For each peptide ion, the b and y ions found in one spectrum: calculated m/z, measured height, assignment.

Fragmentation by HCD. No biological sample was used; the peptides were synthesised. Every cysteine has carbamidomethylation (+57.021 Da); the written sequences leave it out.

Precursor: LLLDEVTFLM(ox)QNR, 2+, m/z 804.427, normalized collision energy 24
175.119 5 y1
227.175 43 b2
289.162 8 y2
340.259 10 b3
417.220 15 y3
455.286 15 b4
564.256 35 y4
577.287 2 y9(2+)
584.329 17 b5
634.801 1 y10(2+)
677.340 41 y5
683.397 22 b6
691.343 20 y11(2+)
747.885 4 y12(2+)
784.445 11 b7
824.408 46 y6
925.456 100 y7
931.513 10 b8
1024.524 33 y8
1044.598 6 b9
1153.567 15 y9
1191.633 2 b10
1268.594 28 y10
1319.692 1 b11
1381.678 17 y11

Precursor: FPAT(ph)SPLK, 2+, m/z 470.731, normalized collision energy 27
147.113 12 y1
245.128 7 b2
260.197 9 y2
316.166 1 b3
357.250 4 y3
397.196 100 y7(2+)
444.282 4 y4
696.333 5 y6
793.386 14 y7

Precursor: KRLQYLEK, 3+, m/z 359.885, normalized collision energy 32
147.113 100 y1
199.647 34 b3(2+)
263.677 6 b4(2+)
276.155 71 y2
285.203 10 b2
345.208 10 b5(2+)
389.239 44 y3
398.287 28 b3
475.277 21 y7(2+)
526.346 28 b4
552.303 26 y4
689.409 28 b5

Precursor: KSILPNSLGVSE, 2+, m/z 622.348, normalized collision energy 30
148.060 28 y1
216.134 2 b2
235.092 100 y2
329.218 6 b3
334.161 2 y3
370.719 2 b7(2+)
391.182 3 y4
442.302 34 b4
455.771 7 b9(2+)
504.266 2 y5
548.822 3 b11(2+)
591.298 2 y6
653.398 4 b6
740.430 7 b7
802.394 24 y8
853.514 12 b8
910.536 43 b9
915.478 2 y9
1009.604 46 b10

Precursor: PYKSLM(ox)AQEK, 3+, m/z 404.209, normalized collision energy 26
147.113 7 y1
261.123 3 b2
276.155 3 y2
295.171 1 b5(2+)
311.647 1 y5(2+)
368.689 1 b6(2+)
389.218 2 b3
404.214 100 y3
468.236 3 b8(2+)
475.251 15 y4
475.752 15 y8(2+)
476.250 11 b4
532.758 1 b9(2+)
557.284 37 y9(2+)
622.286 7 y5
735.371 3 y6
736.370 1 b6
822.403 20 y7

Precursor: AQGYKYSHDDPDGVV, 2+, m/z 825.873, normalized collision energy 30
200.103 43 b2
257.124 26 b3
420.188 12 b4
486.256 42 y5
583.249 68 b10(2+)
689.289 39 b12(2+)
711.346 13 b6
717.800 100 b13(2+)
767.334 54 b14(2+)
798.378 14 b7
853.369 7 y8
935.437 7 b8
940.401 12 y9
1050.464 14 b9
1103.464 9 y10
1165.491 66 b10
1231.559 8 y11
1434.592 7 b13
1451.644 14 y13

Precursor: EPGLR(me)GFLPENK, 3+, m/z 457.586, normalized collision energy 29
147.113 4 y1
227.103 9 b2
244.129 34 y4(2+)
261.156 35 y2
300.671 2 y5(2+)
390.198 7 y3
487.251 100 y4
487.775 7 y8(2+)
544.317 2 y9(2+)
572.827 26 y10(2+)
600.335 11 y5
621.354 2 y11(2+)
804.425 2 y7
884.499 5 b8

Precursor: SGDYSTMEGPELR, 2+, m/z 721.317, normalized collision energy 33
145.061 16 b2
175.119 16 y1
260.088 98 b3
288.203 28 y2
416.205 1 y7(2+)
417.246 1 y3
423.151 10 b4
510.183 7 b5
514.298 20 y4
571.320 100 y5
611.231 2 b6
700.362 64 y6
831.403 55 y7
932.451 69 y8
1019.483 83 y9
1182.546 12 y10
1297.573 3 y11

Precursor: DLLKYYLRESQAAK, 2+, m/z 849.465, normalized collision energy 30
147.113 40 y1
218.150 40 y2
229.118 100 b2
289.187 30 y3
342.202 30 b3
504.278 20 y5
614.820 10 y10(2+)
633.361 30 b5
678.867 60 y11(2+)
705.375 10 b11(2+)
735.409 40 y12(2+)
740.893 30 b12(2+)
776.412 30 b13(2+)
789.421 20 y7
791.951 50 y13(2+)
902.505 20 y8
1065.569 60 y9
1228.632 80 y10
1356.727 20 y11

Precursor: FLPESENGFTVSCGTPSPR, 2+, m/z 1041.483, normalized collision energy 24
261.160 2 b2
272.172 2 y2
456.257 9 y4
614.326 2 y6
703.330 1 b6
774.356 3 y7
861.388 13 y8
911.407 100 y17(2+)
960.457 4 y9
967.949 2 y18(2+)
1021.463 2 b9
1061.504 9 y10
1208.573 2 y11
1221.579 2 b11
1265.594 4 y12
1379.637 5 y13
1508.680 2 y14
1595.712 4 y15
1821.807 3 y17

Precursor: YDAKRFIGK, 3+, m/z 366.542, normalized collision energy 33
147.113 66 y1
159.113 4 y3(2+)
204.134 100 y2
279.098 20 b2
310.698 5 y5(2+)
317.218 11 y3
374.745 27 y6(2+)
410.264 85 y7(2+)
464.287 8 y4
467.777 61 y8(2+)
620.388 55 y5
634.331 4 b5
748.483 29 y6
819.520 6 y7

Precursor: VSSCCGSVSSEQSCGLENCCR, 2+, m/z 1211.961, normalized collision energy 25
175.119 13 y1
335.150 18 y2
434.170 5 b4
495.180 29 y3
594.201 8 b5
609.223 58 y4
651.223 11 b6
738.255 63 b7
837.323 21 b8
851.350 13 y6
908.371 53 y7
924.355 11 b9
995.380 16 y17(2+)
1068.402 42 y8
1075.395 16 y18(2+)
1118.911 26 y19(2+)
1140.430 11 b11
1155.434 71 y9
1162.427 11 y20(2+)
1268.488 11 b12
1283.493 37 y10
1355.520 5 b13
1412.535 26 y11
1499.567 55 y12
1586.599 100 y13
1685.656 29 b16
1772.700 8 y15
1814.699 8 b17
1829.721 16 y16
1989.752 8 y17